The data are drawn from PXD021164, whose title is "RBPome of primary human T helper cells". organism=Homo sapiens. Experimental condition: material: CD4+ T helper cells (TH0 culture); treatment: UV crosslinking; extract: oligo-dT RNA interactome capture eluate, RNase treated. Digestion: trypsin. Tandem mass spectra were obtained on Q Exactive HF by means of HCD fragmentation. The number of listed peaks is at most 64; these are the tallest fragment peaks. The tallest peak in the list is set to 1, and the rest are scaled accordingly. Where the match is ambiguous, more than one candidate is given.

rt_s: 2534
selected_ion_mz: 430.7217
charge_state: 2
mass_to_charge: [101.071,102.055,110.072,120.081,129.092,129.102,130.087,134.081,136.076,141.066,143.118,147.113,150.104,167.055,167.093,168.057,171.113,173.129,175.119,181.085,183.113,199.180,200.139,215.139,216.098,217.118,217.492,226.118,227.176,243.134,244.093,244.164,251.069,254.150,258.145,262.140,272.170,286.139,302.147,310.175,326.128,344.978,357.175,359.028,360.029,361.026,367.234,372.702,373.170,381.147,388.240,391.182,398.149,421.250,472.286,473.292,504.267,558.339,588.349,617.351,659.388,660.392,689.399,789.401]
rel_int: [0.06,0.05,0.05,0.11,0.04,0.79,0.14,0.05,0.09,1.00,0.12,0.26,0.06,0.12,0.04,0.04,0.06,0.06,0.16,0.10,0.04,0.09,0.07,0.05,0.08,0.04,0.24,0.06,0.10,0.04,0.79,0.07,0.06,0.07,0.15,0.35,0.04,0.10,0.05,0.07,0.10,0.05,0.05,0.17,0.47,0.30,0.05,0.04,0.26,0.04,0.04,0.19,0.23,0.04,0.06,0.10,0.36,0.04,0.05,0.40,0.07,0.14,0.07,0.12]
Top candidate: AD[Carbamidomethyl]ILEDK (prob. 0.70); [Carbamidomethyl]-ADILEDK (prob. 0.20)
Localization is not certain.
Protein match: Heterogeneous nuclear ribonucleoprotein M (HNRNPM, P52272); Observed mass: 859.429 Da
Labelled peaks, taking the likeliest candidate:
| m/z | ion |
|---|---|
| 102.055 | immonium E |
| 129.102 | y1-H2O+ |
| 130.087 | y1-NH3+ |
| 147.113 | y1+ |
| 216.098 | a2+ |
| 244.093 | b2+ |
| 262.140 | y2+ |
| 357.175 | b3+ |
| 373.170 | y3-H2O+ |
| 391.182 | y3+ |
| 504.267 | y4+ |
| 617.351 | y5+ |
| 789.401 | y6+ |